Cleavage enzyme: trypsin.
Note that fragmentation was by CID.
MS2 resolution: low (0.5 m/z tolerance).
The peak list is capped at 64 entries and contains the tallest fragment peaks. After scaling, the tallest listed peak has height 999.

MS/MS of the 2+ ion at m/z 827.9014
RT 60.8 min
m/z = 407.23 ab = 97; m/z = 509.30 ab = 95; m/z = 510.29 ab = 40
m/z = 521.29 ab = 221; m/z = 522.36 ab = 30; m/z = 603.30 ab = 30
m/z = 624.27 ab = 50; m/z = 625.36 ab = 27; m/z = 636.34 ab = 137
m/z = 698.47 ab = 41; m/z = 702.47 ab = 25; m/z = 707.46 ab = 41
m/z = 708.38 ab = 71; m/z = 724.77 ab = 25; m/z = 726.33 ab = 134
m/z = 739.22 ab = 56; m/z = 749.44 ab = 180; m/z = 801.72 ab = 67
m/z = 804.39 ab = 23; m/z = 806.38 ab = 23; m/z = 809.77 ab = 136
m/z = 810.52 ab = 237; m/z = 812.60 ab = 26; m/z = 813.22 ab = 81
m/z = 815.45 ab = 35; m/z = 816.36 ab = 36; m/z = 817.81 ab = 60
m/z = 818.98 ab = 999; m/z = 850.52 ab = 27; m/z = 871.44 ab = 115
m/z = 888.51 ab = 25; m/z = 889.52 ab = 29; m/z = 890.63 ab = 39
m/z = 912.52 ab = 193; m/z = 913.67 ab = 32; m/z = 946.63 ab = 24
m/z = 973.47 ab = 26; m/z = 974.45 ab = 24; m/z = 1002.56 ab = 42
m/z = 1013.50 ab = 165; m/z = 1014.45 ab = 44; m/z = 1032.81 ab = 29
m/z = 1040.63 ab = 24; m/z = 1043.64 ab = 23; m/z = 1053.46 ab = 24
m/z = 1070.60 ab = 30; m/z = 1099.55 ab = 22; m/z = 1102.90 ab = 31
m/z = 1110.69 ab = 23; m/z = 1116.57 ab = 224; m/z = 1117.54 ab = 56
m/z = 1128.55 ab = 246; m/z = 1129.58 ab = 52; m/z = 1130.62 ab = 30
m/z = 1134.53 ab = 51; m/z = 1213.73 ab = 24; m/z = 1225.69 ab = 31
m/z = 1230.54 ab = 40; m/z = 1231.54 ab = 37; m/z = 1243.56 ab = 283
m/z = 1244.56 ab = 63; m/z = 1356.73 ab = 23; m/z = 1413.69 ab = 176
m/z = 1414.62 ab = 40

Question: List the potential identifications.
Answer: QLGLDDTYLDNPYK
Chance of being right: 0.99

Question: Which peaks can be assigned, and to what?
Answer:
ion	m/z
precursor-H2O++	818.98
y10+	1243.56
y9+	1128.55
b10-H2O+	1116.57
y4+	521.29
y7+	912.52
y6+	749.44
y12+	1413.69
y8+	1013.50
y5+	636.34
b7-NH3+	726.33
y3+	407.23
b5-H2O+	509.30
y10+ 13C	1244.56
y9+ 13C	1129.58
b10+	1134.53
b6-H2O+	624.27
y8+ 13C	1014.45
b9-NH3+	1002.56
y12++	707.46
b11-H2O+	1230.54
y12+ 13C	1414.62
y7+ 13C	913.67
y4+ 13C	522.36
b8-H2O+	888.51
y11+	1356.73

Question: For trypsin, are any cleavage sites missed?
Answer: No, none.

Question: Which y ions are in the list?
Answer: y3, y4, y5, y6, y7, y8, y9, y10, y11 and y12.

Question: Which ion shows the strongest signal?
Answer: For m/z 818.98, the assignment is precursor-H2O++: the whole peptide after loss of water.

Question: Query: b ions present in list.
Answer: b10.